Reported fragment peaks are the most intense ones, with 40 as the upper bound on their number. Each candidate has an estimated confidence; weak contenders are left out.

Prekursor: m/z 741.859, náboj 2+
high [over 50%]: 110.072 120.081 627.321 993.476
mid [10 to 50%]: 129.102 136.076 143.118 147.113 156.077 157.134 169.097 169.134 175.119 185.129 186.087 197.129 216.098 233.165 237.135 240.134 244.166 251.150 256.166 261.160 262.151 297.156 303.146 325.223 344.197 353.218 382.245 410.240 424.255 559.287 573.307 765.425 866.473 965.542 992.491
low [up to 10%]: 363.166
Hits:
1. AIAVDMDGTFLDSK (60%)
Neutral mass: 1481.703 Da
Assigned peaks: 120.08 immonium F, 129.10 y1-H2O, 147.11 y1, 157.13 a2, 185.13 b2, 256.17 b3

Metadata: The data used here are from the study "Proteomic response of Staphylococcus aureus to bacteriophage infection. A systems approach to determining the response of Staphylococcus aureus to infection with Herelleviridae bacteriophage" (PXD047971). Biological source: Staphylococcus aureus. Sample details: strain: SA191REV (sequence type 239); material: cells; medium: LB. The protease here was trypsin. Data were collected on Q Exactive HF.